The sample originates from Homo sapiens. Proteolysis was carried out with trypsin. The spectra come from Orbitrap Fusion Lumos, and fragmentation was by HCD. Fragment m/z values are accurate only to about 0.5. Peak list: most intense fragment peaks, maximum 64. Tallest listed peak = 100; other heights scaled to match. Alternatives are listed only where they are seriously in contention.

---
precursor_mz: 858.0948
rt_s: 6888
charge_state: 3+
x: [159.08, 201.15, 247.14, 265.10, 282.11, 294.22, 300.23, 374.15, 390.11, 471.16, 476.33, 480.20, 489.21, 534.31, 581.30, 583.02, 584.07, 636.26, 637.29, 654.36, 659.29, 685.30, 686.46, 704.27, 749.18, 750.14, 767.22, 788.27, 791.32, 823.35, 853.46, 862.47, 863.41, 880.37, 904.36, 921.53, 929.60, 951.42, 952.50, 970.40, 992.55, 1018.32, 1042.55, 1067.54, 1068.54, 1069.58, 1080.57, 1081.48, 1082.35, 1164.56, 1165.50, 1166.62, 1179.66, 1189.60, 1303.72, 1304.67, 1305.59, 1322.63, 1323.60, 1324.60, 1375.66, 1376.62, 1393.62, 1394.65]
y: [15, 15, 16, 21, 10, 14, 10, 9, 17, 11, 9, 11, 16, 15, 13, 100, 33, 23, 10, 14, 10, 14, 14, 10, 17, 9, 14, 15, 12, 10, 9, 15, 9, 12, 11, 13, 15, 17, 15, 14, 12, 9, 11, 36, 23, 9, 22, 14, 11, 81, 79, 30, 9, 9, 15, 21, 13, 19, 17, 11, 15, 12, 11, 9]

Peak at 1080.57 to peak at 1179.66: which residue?
Spacing 99.09 -> valine (V), residue mass 99.07.

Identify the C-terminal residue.
Lysine, i.e. K.

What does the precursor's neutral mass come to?
That works out to 2571.263 Da: (m/z − 1.00728) × 3.

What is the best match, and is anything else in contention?
- EYDVM(+15.99)LLAEVAGTPPFEITWFK	99%

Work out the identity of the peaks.
159.08 W immonium
265.10 a2
294.22 y2
390.11 b3-H2O
480.20 y3
489.21 b4-H2O
534.31 y8 2+
581.30 y4
583.02 y9 2+
636.26 b5-H2O
637.29 b5-H2O isotope
654.36 b12 2+ or b5
767.22 b6
823.35 y6
862.47 b7-H2O
863.41 b7-H2O isotope
880.37 b7
951.42 b8
970.40 y7
1067.54 y8
1068.54 y8 isotope
1080.57 b9
1081.48 b9 isotope
1164.56 y9
1179.66 b10
1304.67 y11-H2O
1305.59 y11-H2O isotope
1322.63 y11
1323.60 y11 isotope
1375.66 y12-H2O
1376.62 y12-H2O isotope
1393.62 y12
1394.65 y12 isotope